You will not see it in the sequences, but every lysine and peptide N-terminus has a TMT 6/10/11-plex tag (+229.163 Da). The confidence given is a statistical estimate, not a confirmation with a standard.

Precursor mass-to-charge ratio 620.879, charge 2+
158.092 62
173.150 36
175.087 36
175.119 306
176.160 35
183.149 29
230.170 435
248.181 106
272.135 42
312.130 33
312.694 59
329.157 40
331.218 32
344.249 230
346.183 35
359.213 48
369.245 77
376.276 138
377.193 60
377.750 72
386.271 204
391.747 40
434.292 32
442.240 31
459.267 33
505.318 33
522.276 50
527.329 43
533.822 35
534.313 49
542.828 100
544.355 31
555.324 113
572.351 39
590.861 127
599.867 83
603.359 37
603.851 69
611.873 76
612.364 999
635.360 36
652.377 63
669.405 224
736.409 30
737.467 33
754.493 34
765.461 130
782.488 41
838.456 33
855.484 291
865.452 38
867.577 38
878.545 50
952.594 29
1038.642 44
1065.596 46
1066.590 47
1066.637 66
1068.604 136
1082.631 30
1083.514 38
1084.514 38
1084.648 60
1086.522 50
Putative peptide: RWPIIGNR
Confidence: 0.99
Bond coverage: 7 of 7; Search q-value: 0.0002; Protein match: Glycerol-3-phosphate dehydrogenase (Gpo1, Q7K569); Residues: 513-520; Taxon: Drosophila melanogaster; Residues whose order the peaks leave open: none
Fragment annotation: y_1-NH3 158.09 | y_1 175.12 | whole tag 230.17 | y_2-NH3 272.14 | y_3-NH3 329.16 | y_3 346.18 | b_1 386.27 | b_4^2 391.75 | y_4-NH3 442.24 | y_4 459.27 | b_7^2 533.82 | a_2 544.36 | b_2-NH3 555.32 | b_2 572.35 | parent-H2O^2 611.87 | parent-NH3^2 612.36 | b_3-NH3 652.38 | b_3 669.41 | a_4 754.49 | b_4-NH3 765.46 | b_4 782.49 | y_7-NH3 838.46 | y_7 855.48 | b_5-NH3 878.55 | b_6 952.59 | a_7 1038.64 | b_7 1066.64

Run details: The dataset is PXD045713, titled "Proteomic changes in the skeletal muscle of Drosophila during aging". The origin of the sample is Drosophila melanogaster. Sample details: run type: fraction series; strain: w1118; material: thorax (skeletal muscle), male; mixed conditions: age 1 week and 8 weeks; fraction: 13. Enzyme used for proteolysis: trypsin. Instrument: Orbitrap Fusion (fragmentation by HCD).